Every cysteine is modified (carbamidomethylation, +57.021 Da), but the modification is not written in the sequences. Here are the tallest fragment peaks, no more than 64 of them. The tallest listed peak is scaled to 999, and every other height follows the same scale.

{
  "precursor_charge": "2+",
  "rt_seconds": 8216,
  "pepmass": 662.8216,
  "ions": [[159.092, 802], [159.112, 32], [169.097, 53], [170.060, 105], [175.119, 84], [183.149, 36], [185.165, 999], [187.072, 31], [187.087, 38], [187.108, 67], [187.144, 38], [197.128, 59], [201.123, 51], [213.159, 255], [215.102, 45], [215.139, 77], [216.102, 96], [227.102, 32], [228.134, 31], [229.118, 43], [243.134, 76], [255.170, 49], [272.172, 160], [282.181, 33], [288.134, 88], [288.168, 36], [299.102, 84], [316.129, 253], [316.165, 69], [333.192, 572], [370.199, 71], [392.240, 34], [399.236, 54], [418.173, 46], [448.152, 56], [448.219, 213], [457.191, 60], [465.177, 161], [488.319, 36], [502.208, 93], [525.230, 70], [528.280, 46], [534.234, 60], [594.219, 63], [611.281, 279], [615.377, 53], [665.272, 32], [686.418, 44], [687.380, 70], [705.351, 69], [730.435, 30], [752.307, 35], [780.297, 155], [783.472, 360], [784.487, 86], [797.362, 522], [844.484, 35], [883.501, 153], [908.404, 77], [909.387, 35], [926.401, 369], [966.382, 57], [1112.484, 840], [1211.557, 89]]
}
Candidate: LVWEWYDWK
P(correct): 0.99
Modified residues: none | Precursor mass error: -0.1 ppm | Intensity explained: 66% | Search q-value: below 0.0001 | From protein: NAD-dependent protein deacylase (cobB, O67919) | Precursor neutral mass: 1323.629 Da | Order not shown by the fragments: W8-K9
Peak labels: y2 +WK = 333.192, y3 +D = 448.219, y4 +Y = 611.281, y5 +W = 797.362, y6 +E = 926.401, y7 +W = 1112.484, y8 +V = 1211.557, b2 +LV = 213.159, b3 +W = 399.236, b4 +E = 528.280, y2-NH3 = 316.165, a2 = 185.165, internal WE-CO = 288.134, internal WE = 316.129, internal WYD = 465.177, internal WEW = 502.208, internal EWYD = 594.219, internal WEWY = 665.272, Imm-W = 159.092

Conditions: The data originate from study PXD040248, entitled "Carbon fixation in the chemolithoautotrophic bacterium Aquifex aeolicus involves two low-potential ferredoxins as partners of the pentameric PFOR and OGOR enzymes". Sample origin: Aquifex aeolicus. The sample: strain: VF5; material: cells; medium: SME mineral medium with thiosulfate under H2/CO2; time: late exponential phase; extract: total protein extract (5% SDS), S-Trap digestion. enzyme=trypsin. Peptides were fragmented with HCD and the spectra were recorded on Q Exactive.